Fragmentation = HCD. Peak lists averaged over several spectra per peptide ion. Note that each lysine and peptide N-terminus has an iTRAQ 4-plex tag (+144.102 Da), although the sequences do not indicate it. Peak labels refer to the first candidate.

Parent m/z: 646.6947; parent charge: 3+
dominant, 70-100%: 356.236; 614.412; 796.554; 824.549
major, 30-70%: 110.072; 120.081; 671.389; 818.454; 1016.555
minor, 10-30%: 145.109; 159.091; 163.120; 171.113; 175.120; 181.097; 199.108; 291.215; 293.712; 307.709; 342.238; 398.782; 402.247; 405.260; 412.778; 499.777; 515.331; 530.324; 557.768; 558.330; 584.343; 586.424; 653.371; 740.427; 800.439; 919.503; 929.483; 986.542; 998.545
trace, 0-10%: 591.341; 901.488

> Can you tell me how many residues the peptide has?
Residues: 15.

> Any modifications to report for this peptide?
Yes, record phosphorylation on S11.

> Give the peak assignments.
175.120 -> y1 +R; 402.247 -> y3 +NL; 515.331 -> y4 +L; 557.768 -> y9 2+; 614.412 -> b4; 307.709 -> b4 2+; 356.236 -> b5 2+ +P; 824.549 -> b6 +L; 412.778 -> b6 2+; 671.389 -> y6-H3PO4; 818.454 -> y7-H3PO4; 919.503 -> y8-H3PO4; 1016.555 -> y9-H3PO4; 586.424 -> a4; 796.554 -> a6; 171.113 -> internal PT-CO; 181.097 -> internal PT-H2O; 199.108 -> internal PT; 120.081 -> F immonium; 145.109 -> tag ion

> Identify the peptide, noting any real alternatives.
1) RISLPLPTFSS[Phospho]LNLR, strong, 90%
2) RISLPLPTFS[Phospho]SLNLR, very weak, 10%
Same sequence; the site is what is uncertain.

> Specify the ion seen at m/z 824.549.
m/z: 824.549 | Ion: b6 | Description: the first 6 residues (RISLPL), charge 1+

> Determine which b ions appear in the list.
b4, b5 and b6.